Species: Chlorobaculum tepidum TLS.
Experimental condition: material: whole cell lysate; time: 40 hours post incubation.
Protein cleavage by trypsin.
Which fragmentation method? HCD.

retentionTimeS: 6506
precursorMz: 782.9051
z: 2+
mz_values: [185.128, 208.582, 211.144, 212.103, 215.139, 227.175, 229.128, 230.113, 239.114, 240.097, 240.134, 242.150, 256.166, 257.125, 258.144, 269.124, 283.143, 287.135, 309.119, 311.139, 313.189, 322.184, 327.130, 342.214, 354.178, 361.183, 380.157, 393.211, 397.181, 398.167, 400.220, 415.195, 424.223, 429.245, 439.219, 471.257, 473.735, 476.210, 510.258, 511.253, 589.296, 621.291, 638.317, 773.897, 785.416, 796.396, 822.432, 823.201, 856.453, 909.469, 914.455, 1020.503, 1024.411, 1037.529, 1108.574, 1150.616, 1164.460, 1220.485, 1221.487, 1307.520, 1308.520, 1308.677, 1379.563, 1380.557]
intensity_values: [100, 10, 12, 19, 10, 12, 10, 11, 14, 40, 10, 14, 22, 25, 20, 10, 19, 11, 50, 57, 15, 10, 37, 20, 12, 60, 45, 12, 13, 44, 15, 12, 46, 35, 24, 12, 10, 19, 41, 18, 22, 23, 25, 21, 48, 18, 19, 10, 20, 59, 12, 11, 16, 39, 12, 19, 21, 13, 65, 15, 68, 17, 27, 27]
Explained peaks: [(439.219, "y3"), (510.258, "y4"), (638.317, "y5"), (822.432, "y7"), (909.469, "y8"), (1037.529, "y9"), (1150.616, "y10"), (1308.677, "y12"), (257.125, "b2"), (415.195, "b4"), (258.144, "y2-H2O"), (621.291, "y5-NH3"), (1020.503, "y9-NH3"), (239.114, "b2-H2O"), (240.097, "b2-NH3"), (327.130, "b3-NH3"), (397.181, "b4-H2O"), (398.167, "b4-NH3"), (511.253, "b5-NH3"), (796.396, "b8-H2O"), (1108.574, "b11-H2O"), (229.128, "a2"), (773.897, "prec-H2O^2"), (269.124, "internal QSA-H2O"), (287.135, "internal QSA"), (313.189, "internal ALQ"), (400.220, "internal QSAL")]
Possible identities:
* QQSALQSAIQAYQ(+0.98)K	near certain, 98%
Modifications: deamidation on Q13 | Formula: C67H109N19O24 | Monoisotopic mass: 1563.7893 Da | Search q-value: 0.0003 | Protein: Outer membrane protein OmpH (ompH, Q8KFR8) | Organism: Chlorobaculum tepidum | Precursor neutral mass: 1563.796 Da